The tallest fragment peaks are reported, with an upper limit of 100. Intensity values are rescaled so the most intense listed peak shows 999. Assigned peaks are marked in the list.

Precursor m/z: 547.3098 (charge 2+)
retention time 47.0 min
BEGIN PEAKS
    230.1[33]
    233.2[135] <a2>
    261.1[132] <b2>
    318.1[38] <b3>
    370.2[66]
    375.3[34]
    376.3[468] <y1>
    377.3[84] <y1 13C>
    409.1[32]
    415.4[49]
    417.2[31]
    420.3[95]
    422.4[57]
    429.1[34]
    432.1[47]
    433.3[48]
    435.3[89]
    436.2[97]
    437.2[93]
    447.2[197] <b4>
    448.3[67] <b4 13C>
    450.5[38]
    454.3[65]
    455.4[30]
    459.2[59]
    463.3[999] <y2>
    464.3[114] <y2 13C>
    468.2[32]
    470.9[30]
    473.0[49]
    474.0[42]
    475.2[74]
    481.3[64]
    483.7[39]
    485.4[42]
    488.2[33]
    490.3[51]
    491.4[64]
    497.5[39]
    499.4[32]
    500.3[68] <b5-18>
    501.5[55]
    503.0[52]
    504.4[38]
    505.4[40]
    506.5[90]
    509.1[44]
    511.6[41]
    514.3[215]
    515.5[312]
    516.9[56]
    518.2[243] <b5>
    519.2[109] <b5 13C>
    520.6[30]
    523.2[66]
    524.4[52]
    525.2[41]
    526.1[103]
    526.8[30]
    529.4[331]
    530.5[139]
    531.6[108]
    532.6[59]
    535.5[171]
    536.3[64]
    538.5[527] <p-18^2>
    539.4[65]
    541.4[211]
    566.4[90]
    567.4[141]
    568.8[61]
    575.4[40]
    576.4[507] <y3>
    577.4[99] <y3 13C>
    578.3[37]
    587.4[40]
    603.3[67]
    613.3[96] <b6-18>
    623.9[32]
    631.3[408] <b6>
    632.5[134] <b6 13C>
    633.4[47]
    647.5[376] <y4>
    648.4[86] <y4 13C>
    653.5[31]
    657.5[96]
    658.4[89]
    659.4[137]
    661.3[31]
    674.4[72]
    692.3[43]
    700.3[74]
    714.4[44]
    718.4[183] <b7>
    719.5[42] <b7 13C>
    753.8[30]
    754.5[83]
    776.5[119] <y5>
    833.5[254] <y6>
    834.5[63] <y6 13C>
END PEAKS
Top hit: M[Oxidation]LGEALSK[TMT6plex]
Probability correct: 99%
Modified residues: oxidation on M1 and a TMT 6/10/11-plex tag on K8; Calculated monoisotopic mass: 1092.6052 Da; Explained intensity: 51%; Backbone bonds with an ion: 6 of 7; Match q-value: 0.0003; Protein match: Prohibitin-2 (PHB2, Q99623); Protein's organism: Homo sapiens; Measured neutral mass: 1092.605 Da; Residues the ladder does not order: M1-L2

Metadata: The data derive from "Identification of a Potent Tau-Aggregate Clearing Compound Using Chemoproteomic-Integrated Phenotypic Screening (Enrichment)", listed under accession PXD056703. The material is from Homo sapiens. Recorded for this sample: strain: SH-SY5Y; material: cell lysate; extract: streptavidin enrichment of probe-labelled proteins. Digestion was done with trypsin. MS2 spectra: CID, acquired on Orbitrap Fusion Lumos. Fragments were measured at unit resolution, so match them within 0.5 m/z.